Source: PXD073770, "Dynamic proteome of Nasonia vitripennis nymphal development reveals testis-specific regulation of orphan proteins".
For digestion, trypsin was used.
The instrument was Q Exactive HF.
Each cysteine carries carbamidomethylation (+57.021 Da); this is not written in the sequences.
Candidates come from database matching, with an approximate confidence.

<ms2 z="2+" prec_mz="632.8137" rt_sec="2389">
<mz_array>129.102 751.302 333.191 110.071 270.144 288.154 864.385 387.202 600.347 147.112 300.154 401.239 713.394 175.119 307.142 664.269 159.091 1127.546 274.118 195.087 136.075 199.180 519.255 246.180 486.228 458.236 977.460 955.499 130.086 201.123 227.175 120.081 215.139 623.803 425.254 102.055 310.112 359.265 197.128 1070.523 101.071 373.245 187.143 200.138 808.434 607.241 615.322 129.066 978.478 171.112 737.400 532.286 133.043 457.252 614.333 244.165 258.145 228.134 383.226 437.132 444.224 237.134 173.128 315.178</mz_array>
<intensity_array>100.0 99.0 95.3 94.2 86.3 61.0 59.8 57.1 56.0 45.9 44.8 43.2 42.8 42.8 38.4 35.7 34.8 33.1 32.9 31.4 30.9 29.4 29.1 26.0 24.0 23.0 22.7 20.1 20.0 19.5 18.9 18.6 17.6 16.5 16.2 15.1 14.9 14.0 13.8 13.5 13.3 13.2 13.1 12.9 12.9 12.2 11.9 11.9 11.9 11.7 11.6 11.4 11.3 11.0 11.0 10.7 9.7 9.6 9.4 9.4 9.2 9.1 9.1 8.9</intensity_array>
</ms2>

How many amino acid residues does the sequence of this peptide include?
Its length is 13 residues.

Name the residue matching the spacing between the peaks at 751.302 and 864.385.
gap=113.083; residue=leucine or isoleucine (L/I); residue mass=113.084

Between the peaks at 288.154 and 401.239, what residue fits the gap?
The match is leucine or isoleucine (L/I): gap 113.085, residue mass 113.084.

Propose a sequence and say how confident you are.
* SSLLISGGAGDCK - 99%

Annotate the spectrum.
y1	147.112
y2	307.142
y7	664.269
y8	751.302
y9	864.385
y10	977.460
b3	288.154
b4	401.239
y1-H2O	129.102
y1-NH3	130.086
b3-H2O	270.144
b4-H2O	383.226
a4	373.245
precursor-H2O(2+)	623.803
internal-ISG	258.145
imm(C(cam))	133.043